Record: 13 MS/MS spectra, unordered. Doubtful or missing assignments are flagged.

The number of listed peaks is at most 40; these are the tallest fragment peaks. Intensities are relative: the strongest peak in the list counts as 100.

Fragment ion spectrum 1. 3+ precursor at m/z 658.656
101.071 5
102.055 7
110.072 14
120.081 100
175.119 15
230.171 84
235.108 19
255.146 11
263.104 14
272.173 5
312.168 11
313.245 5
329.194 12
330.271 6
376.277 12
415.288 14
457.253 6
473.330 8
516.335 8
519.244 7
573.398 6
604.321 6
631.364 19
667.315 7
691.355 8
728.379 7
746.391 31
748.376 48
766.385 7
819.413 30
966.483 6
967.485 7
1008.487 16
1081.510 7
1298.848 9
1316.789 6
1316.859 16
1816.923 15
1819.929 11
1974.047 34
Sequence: K[TMT6plex]GTDDFDFAGSFQGPR [0.95] or [TMT6plex]-KGTDDFDFAGSFQGPR [0.05]
The doubt is over which residue is modified.
Order not shown by the fragments: K1-G2
Annotated peaks (top candidate):
101.071 5 imm. Q
102.055 7 unassigned
110.072 14 unassigned
120.081 100 imm. F
175.119 15 y1+
230.171 84 intact tag
235.108 19 internal-SF
255.146 11 y2-NH3+
263.104 14 internal-DF
272.173 5 y2+
312.168 11 y3-NH3+
313.245 5 unassigned
329.194 12 y3+
330.271 6 a1+
376.277 12 unassigned
415.288 14 b2+
457.253 6 y4+
473.330 8 unassigned
516.335 8 b3+
519.244 7 unassigned
573.398 6 unassigned
604.321 6 y5+
631.364 19 b4+
667.315 7 unassigned
691.355 8 y6+
728.379 7 b5-H2O+
746.391 31 b5+
748.376 48 y7+
766.385 7 unassigned
819.413 30 y8+
966.483 6 y9+
967.485 7 unassigned
1008.487 16 b7+
1081.510 7 y10+
1298.848 9 unassigned
1316.789 6 unassigned
1316.859 16 unassigned
1816.923 15 unassigned
1819.929 11 unassigned
1974.047 34 unassigned

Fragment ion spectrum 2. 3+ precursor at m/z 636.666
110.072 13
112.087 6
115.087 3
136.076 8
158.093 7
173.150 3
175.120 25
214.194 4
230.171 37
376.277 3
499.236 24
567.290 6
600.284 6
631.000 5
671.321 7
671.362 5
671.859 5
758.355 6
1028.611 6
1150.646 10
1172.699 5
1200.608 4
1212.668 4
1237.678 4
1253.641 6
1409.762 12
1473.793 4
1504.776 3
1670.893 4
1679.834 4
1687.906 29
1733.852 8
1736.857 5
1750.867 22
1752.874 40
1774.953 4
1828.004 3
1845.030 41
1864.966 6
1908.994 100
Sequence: [TMT6plex]-N[Ammonia-loss]GDTASPK[TMT6plex]EYTAGR [0.70]
Annotated peaks:
110.072 13 unassigned
112.087 6 imm. R-NH3
115.087 3 unassigned
136.076 8 imm. Y
158.093 7 y1-NH3+
173.150 3 unassigned
175.120 25 y1+
214.194 4 unassigned
230.171 37 intact tag
376.277 3 unassigned
499.236 24 b3+
567.290 6 y5+
600.284 6 b4+
631.000 5 unassigned
671.321 7 b5+
671.362 5 b9++
671.859 5 b9++ M+1
758.355 6 b6+
1028.611 6 unassigned
1150.646 10 y8+
1172.699 5 unassigned
1200.608 4 unassigned
1212.668 4 b8+
1237.678 4 y9+
1253.641 6 unassigned
1409.762 12 y11+
1473.793 4 unassigned
1504.776 3 b10+
1670.893 4 unassigned
1679.834 4 unassigned
1687.906 29 unassigned
1733.852 8 unassigned
1736.857 5 unassigned
1750.867 22 unassigned
1752.874 40 unassigned
1774.953 4 unassigned
1828.004 3 unassigned
1845.030 41 unassigned
1864.966 6 unassigned
1908.994 100 unassigned

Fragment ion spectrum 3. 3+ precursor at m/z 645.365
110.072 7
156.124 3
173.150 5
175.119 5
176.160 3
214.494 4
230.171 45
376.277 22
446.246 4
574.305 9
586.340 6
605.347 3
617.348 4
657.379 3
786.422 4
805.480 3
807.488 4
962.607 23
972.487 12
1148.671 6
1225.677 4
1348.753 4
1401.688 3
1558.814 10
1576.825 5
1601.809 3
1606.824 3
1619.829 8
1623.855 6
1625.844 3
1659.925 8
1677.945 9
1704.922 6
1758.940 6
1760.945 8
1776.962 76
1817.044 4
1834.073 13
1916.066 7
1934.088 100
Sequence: [TMT6plex]-QK[Succinyl]AEADK[TMT6plex]NDK[TMT6plex] [0.90]
Order not shown by the fragments: Q1-K2, A5-D6, N8-D9
Annotated peaks:
110.072 7 unassigned
156.124 3 unassigned
173.150 5 unassigned
175.119 5 unassigned
176.160 3 unassigned
214.494 4 unassigned
230.171 45 intact tag
376.277 22 y1+
446.246 4 unassigned
574.305 9 unassigned
586.340 6 b2+
605.347 3 y3+
617.348 4 unassigned
657.379 3 b3+
786.422 4 b4+
805.480 3 unassigned
807.488 4 unassigned
962.607 23 y4+
972.487 12 b6+
1148.671 6 y6+
1225.677 4 unassigned
1348.753 4 y8+
1401.688 3 unassigned
1558.814 10 b9+
1576.825 5 unassigned
1601.809 3 unassigned
1606.824 3 unassigned
1619.829 8 unassigned
1623.855 6 unassigned
1625.844 3 unassigned
1659.925 8 unassigned
1677.945 9 unassigned
1704.922 6 unassigned
1758.940 6 unassigned
1760.945 8 unassigned
1776.962 76 unassigned
1817.044 4 unassigned
1834.073 13 unassigned
1916.066 7 unassigned
1934.088 100 p+

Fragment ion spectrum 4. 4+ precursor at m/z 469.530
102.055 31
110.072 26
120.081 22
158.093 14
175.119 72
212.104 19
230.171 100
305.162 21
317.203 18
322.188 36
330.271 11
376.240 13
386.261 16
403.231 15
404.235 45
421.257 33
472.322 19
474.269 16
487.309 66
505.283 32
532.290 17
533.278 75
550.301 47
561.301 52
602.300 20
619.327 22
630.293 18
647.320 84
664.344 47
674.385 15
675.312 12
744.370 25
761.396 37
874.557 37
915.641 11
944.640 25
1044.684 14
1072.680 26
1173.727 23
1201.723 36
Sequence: K[TMT6plex]EVK[TMT6plex]EELSAVER [0.90] or [TMT6plex]-KEVK[TMT6plex]EELSAVER [0.05]
The doubt is over which residue is modified.
Order not shown by the fragments: K1-E2, V3-K4, V10-E11
Annotated peaks (top candidate):
102.055 31 imm. E
110.072 26 unassigned
120.081 22 unassigned
158.093 14 y1-NH3+
175.119 72 y1+
212.104 19 unassigned
230.171 100 intact tag
305.162 21 unassigned
317.203 18 unassigned
322.188 36 unassigned
330.271 11 a1+
376.240 13 unassigned
386.261 16 unassigned
403.231 15 y3+
404.235 45 unassigned
421.257 33 unassigned
472.322 19 b4++
474.269 16 y4+
487.309 66 b2+
505.283 32 unassigned
532.290 17 unassigned
533.278 75 unassigned
550.301 47 unassigned
561.301 52 y5+
602.300 20 unassigned
619.327 22 unassigned
630.293 18 unassigned
647.320 84 unassigned
664.344 47 unassigned
674.385 15 y6+
675.312 12 unassigned
744.370 25 unassigned
761.396 37 unassigned
874.557 37 unassigned
915.641 11 unassigned
944.640 25 unassigned
1044.684 14 a5+
1072.680 26 b5+
1173.727 23 a6+
1201.723 36 b6+

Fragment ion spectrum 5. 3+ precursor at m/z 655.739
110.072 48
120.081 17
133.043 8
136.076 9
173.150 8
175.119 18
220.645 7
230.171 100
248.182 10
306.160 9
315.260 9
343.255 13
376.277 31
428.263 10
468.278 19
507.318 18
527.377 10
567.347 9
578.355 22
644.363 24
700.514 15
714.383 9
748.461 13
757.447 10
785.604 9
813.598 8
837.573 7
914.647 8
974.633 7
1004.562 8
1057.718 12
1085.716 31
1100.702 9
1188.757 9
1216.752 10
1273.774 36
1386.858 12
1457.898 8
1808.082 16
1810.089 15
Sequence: [TMT6plex]-LK[TMT6plex]ITGNMGLAMK[TMT6plex] isolated at M+1 [0.99]
Order not shown by the fragments: G5-N6
Annotated peaks:
110.072 48 unassigned
120.081 17 unassigned
133.043 8 unassigned
136.076 9 unassigned
173.150 8 unassigned
175.119 18 unassigned
220.645 7 unassigned
230.171 100 intact tag
248.182 10 unassigned
306.160 9 unassigned
315.260 9 a1+
343.255 13 b1+
376.277 31 y1+
428.263 10 unassigned
468.278 19 unassigned
507.318 18 y2+
527.377 10 unassigned
567.347 9 unassigned
578.355 22 y3+
644.363 24 unassigned
700.514 15 b2+
714.383 9 unassigned
748.461 13 y5+
757.447 10 unassigned
785.604 9 a3+
813.598 8 b3+
837.573 7 unassigned
914.647 8 b4+
974.633 7 unassigned
1004.562 8 unassigned
1057.718 12 a6+
1085.716 31 b6+
1100.702 9 unassigned
1188.757 9 a7+
1216.752 10 b7+
1273.774 36 b8+
1386.858 12 b9+
1457.898 8 b10+
1808.082 16 unassigned
1810.089 15 unassigned

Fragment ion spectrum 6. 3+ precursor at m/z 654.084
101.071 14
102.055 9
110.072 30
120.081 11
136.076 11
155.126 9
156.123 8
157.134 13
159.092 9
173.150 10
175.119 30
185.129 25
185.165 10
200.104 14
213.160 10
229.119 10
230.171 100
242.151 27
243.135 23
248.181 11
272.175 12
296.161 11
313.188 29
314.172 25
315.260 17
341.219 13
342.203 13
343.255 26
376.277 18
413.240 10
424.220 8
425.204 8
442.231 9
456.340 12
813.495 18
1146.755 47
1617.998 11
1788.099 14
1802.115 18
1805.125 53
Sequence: [TMT6plex]-ILIEDWK[TMT6plex]K[TMT6plex]AR isolated at M+1 [0.70]
Annotated peaks:
101.071 14 unassigned
102.055 9 imm. E
110.072 30 unassigned
120.081 11 unassigned
136.076 11 unassigned
155.126 9 unassigned
156.123 8 unassigned
157.134 13 unassigned
159.092 9 imm. W
173.150 10 unassigned
175.119 30 y1+
185.129 25 unassigned
185.165 10 unassigned
200.104 14 unassigned
213.160 10 unassigned
229.119 10 unassigned
230.171 100 intact tag
242.151 27 unassigned
243.135 23 unassigned
248.181 11 unassigned
272.175 12 unassigned
296.161 11 unassigned
313.188 29 unassigned
314.172 25 unassigned
315.260 17 a1+
341.219 13 unassigned
342.203 13 unassigned
343.255 26 b1+
376.277 18 unassigned
413.240 10 unassigned
424.220 8 unassigned
425.204 8 unassigned
442.231 9 unassigned
456.340 12 b2+
813.495 18 b5+
1146.755 47 y5+
1617.998 11 unassigned
1788.099 14 unassigned
1802.115 18 unassigned
1805.125 53 unassigned

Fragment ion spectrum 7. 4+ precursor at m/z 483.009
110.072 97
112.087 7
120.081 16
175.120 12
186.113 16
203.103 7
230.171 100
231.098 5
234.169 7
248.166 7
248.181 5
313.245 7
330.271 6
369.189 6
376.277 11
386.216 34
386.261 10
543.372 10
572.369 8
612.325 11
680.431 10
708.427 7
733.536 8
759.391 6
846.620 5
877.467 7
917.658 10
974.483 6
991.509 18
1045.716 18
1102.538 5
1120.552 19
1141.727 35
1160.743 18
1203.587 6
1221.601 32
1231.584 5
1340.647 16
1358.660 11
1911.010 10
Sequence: [TMT6plex]-LK[Succinyl]HTENTFSRPGGR [0.85]
Order not shown by the fragments: L1-K2, T7-R10, P11-G13
Annotated peaks:
110.072 97 imm. H
112.087 7 imm. R-NH3
120.081 16 imm. F
175.120 12 y1+
186.113 16 unassigned
203.103 7 internal-TE-CO
230.171 100 intact tag
231.098 5 internal-TE
234.169 7 unassigned
248.166 7 unassigned
248.181 5 unassigned
313.245 7 unassigned
330.271 6 unassigned
369.189 6 y4-NH3+
376.277 11 unassigned
386.216 34 y4+
386.261 10 unassigned
543.372 10 a2+
572.369 8 unassigned
612.325 11 y6-NH3+
680.431 10 a3+
708.427 7 b3+
733.536 8 unassigned
759.391 6 y7-NH3+
846.620 5 unassigned
877.467 7 y8+
917.658 10 unassigned
974.483 6 y9-NH3+
991.509 18 y9+
1045.716 18 unassigned
1102.538 5 y10-H2O+
1120.552 19 y10+
1141.727 35 unassigned
1160.743 18 unassigned
1203.587 6 y11-H2O+
1221.601 32 y11+
1231.584 5 unassigned
1340.647 16 y12-H2O+
1358.660 11 y12+
1911.010 10 unassigned

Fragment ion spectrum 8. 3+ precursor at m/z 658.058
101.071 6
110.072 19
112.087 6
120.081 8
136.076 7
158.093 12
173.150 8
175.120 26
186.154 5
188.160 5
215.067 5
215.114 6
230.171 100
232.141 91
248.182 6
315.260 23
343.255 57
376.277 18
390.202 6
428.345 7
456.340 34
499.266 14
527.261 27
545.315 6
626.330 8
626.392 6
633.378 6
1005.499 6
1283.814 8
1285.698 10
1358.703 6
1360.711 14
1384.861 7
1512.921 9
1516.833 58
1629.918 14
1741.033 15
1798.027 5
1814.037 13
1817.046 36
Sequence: [TMT6plex]-LLPGK[TMT6plex]GTTGTQLN[Deamidated]GR [0.99]
Order not shown by the fragments: P3-K5, G6-G9, L12-N13
Annotated peaks:
101.071 6 imm. Q
110.072 19 unassigned
112.087 6 imm. R-NH3
120.081 8 unassigned
136.076 7 unassigned
158.093 12 y1-NH3+
173.150 8 unassigned
175.120 26 y1+
186.154 5 unassigned
188.160 5 unassigned
215.067 5 unassigned
215.114 6 y2-NH3+
230.171 100 intact tag
232.141 91 y2+
248.182 6 unassigned
315.260 23 a1+
343.255 57 b1+
376.277 18 unassigned
390.202 6 unassigned
428.345 7 a2+
456.340 34 b2+
499.266 14 unassigned
527.261 27 unassigned
545.315 6 unassigned
626.330 8 unassigned
626.392 6 unassigned
633.378 6 unassigned
1005.499 6 y10+
1283.814 8 b9+
1285.698 10 unassigned
1358.703 6 unassigned
1360.711 14 unassigned
1384.861 7 b10+
1512.921 9 b11+
1516.833 58 y13+
1629.918 14 y14+
1741.033 15 b13+
1798.027 5 unassigned
1814.037 13 unassigned
1817.046 36 unassigned

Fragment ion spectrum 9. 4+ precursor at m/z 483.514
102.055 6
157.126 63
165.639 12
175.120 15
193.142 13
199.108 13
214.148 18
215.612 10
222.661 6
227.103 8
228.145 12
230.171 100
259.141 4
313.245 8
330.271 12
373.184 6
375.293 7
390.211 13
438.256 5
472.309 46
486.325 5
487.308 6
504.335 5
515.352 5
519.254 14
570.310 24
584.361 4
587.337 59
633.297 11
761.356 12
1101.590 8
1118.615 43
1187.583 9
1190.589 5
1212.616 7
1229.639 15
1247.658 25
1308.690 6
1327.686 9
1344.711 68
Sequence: [TMT6plex]-KNDPEK[TMT6plex]QNENTR [0.80] or K[TMT6plex]NDPEK[TMT6plex]QNENTR [0.15]
The doubt is over which residue is modified.
Annotated peaks (top candidate):
102.055 6 imm. E
157.126 63 unassigned
165.639 12 unassigned
175.120 15 y1+
193.142 13 unassigned
199.108 13 internal-PE-CO
214.148 18 unassigned
215.612 10 unassigned
222.661 6 unassigned
227.103 8 internal-PE
228.145 12 b2-NH3++
230.171 100 intact tag
259.141 4 y2-NH3+
313.245 8 unassigned
330.271 12 a1+
373.184 6 y3-NH3+
375.293 7 unassigned
390.211 13 y3+
438.256 5 unassigned
472.309 46 b2+
486.325 5 internal-K[TMT6plex]Q
487.308 6 internal-EK[TMT6plex]
504.335 5 unassigned
515.352 5 unassigned
519.254 14 y4+
570.310 24 b3-NH3+
584.361 4 internal-PEK[TMT6plex]
587.337 59 b3+
633.297 11 y5+
761.356 12 y6+
1101.590 8 y7-NH3+
1118.615 43 y7+
1187.583 9 unassigned
1190.589 5 unassigned
1212.616 7 unassigned
1229.639 15 y8-H2O+
1247.658 25 y8+
1308.690 6 unassigned
1327.686 9 y9-NH3+
1344.711 68 y9+

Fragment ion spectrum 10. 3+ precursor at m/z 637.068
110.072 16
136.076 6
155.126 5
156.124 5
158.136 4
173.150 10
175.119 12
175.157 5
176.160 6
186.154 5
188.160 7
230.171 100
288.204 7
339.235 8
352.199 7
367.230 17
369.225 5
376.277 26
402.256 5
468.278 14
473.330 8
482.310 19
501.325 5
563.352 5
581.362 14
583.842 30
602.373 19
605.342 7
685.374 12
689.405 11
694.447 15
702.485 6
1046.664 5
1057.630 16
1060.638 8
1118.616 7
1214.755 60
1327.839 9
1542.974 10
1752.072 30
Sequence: [TMT6plex]-HTIIPAK[TMT6plex]SPEK[TMT6plex] isolated at M+1 [0.99]
Order not shown by the fragments: P5-A6, P9-E10
Annotated peaks:
110.072 16 imm. H
136.076 6 unassigned
155.126 5 unassigned
156.124 5 unassigned
158.136 4 unassigned
173.150 10 unassigned
175.119 12 unassigned
175.157 5 unassigned
176.160 6 unassigned
186.154 5 unassigned
188.160 7 unassigned
230.171 100 intact tag
288.204 7 unassigned
339.235 8 a1+
352.199 7 unassigned
367.230 17 b1+
369.225 5 unassigned
376.277 26 y1+
402.256 5 unassigned
468.278 14 b2+
473.330 8 unassigned
482.310 19 unassigned
501.325 5 unassigned
563.352 5 b3-H2O+
581.362 14 b3+
583.842 30 unassigned
602.373 19 y3+
605.342 7 unassigned
685.374 12 unassigned
689.405 11 y4+
694.447 15 b4+
702.485 6 unassigned
1046.664 5 y5+
1057.630 16 unassigned
1060.638 8 unassigned
1118.616 7 unassigned
1214.755 60 y7+
1327.839 9 y8+
1542.974 10 unassigned
1752.072 30 unassigned

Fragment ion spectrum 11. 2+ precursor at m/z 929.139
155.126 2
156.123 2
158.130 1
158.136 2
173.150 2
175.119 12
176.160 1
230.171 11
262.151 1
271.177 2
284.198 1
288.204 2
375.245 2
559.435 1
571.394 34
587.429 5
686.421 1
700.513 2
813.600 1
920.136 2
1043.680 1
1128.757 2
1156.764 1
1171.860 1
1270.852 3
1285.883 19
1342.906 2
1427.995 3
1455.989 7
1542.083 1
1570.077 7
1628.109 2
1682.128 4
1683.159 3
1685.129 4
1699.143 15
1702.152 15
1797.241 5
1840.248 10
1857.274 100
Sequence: [TMT6plex]-K[TMT6plex]LIK[TMT6plex]DGLIIR isolated at M+1 [0.99]
Order not shown by the fragments: none
Annotated peaks:
155.126 2 unassigned
156.123 2 unassigned
158.130 1 unassigned
158.136 2 unassigned
173.150 2 unassigned
175.119 12 y1+
176.160 1 unassigned
230.171 11 intact tag
262.151 1 unassigned
271.177 2 y2-NH3+
284.198 1 internal-GLI
288.204 2 y2+
375.245 2 unassigned
559.435 1 a1+
571.394 34 y5+
587.429 5 b1+
686.421 1 y6+
700.513 2 b2+
813.600 1 b3+
920.136 2 unassigned
1043.680 1 y7+
1128.757 2 unassigned
1156.764 1 y8+
1171.860 1 unassigned
1270.852 3 unassigned
1285.883 19 b5+
1342.906 2 b6+
1427.995 3 a7+
1455.989 7 b7+
1542.083 1 unassigned
1570.077 7 unassigned
1628.109 2 unassigned
1682.128 4 unassigned
1683.159 3 unassigned
1685.129 4 unassigned
1699.143 15 unassigned
1702.152 15 unassigned
1797.241 5 unassigned
1840.248 10 unassigned
1857.274 100 unassigned

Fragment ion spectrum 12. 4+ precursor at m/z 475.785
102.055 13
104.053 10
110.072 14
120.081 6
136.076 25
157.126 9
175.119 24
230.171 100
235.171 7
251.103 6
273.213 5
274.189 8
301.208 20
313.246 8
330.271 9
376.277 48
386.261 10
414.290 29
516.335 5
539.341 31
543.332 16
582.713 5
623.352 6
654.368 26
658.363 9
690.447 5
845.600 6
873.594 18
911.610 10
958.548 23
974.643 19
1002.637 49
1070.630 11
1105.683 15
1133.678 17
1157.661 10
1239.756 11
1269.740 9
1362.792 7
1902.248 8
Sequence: K[TMT6plex]TGK[TMT6plex]EMLDYK[TMT6plex] [0.90] or [TMT6plex]-KTGK[TMT6plex]EMLDYK[TMT6plex] [0.05]
The doubt is over which residue is modified.
Order not shown by the fragments: K1-G3
Annotated peaks (top candidate):
102.055 13 imm. E
104.053 10 imm. M
110.072 14 unassigned
120.081 6 unassigned
136.076 25 imm. Y
157.126 9 unassigned
175.119 24 unassigned
230.171 100 intact tag
235.171 7 unassigned
251.103 6 unassigned
273.213 5 unassigned
274.189 8 unassigned
301.208 20 unassigned
313.246 8 unassigned
330.271 9 a1+
376.277 48 y1+
386.261 10 unassigned
414.290 29 unassigned
516.335 5 b3+
539.341 31 y2+
543.332 16 unassigned
582.713 5 unassigned
623.352 6 unassigned
654.368 26 y3+
658.363 9 unassigned
690.447 5 unassigned
845.600 6 a4+
873.594 18 b4+
911.610 10 unassigned
958.548 23 unassigned
974.643 19 a5+
1002.637 49 b5+
1070.630 11 unassigned
1105.683 15 a6+
1133.678 17 b6+
1157.661 10 unassigned
1239.756 11 unassigned
1269.740 9 unassigned
1362.792 7 unassigned
1902.248 8 unassigned

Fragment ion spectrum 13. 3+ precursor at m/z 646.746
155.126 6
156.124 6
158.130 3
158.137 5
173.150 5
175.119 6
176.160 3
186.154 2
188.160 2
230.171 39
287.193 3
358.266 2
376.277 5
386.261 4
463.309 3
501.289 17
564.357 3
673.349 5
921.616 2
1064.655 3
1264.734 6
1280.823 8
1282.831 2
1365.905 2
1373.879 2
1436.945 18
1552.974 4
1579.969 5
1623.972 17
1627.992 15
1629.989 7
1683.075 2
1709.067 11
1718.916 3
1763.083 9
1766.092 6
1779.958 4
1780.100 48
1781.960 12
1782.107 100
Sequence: [TMT6plex]-GVDASK[TMT6plex]K[TMT6plex]TSK[TMT6plex] isolated at M+1 [0.99]
Order not shown by the fragments: S5-K6
Annotated peaks:
155.126 6 unassigned
156.124 6 unassigned
158.130 3 unassigned
158.137 5 unassigned
173.150 5 unassigned
175.119 6 unassigned
176.160 3 unassigned
186.154 2 unassigned
188.160 2 unassigned
230.171 39 intact tag
287.193 3 b1+
358.266 2 a2+
376.277 5 y1+
386.261 4 b2+
463.309 3 y2+
501.289 17 b3+
564.357 3 y3+
673.349 5 unassigned
921.616 2 y4+
1064.655 3 unassigned
1264.734 6 unassigned
1280.823 8 unassigned
1282.831 2 unassigned
1365.905 2 y6+
1373.879 2 b7+
1436.945 18 y7+
1552.974 4 unassigned
1579.969 5 unassigned
1623.972 17 unassigned
1627.992 15 unassigned
1629.989 7 unassigned
1683.075 2 unassigned
1709.067 11 unassigned
1718.916 3 unassigned
1763.083 9 unassigned
1766.092 6 unassigned
1779.958 4 unassigned
1780.100 48 unassigned
1781.960 12 unassigned
1782.107 100 unassigned

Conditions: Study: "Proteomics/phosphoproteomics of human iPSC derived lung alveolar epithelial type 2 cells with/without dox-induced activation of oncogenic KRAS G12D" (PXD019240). Source species: Homo sapiens. The sample was digested using trypsin. Run on Q Exactive HF-X. Multiply charged fragments may be listed at their singly charged m/z, since the data were charge-deconvoluted.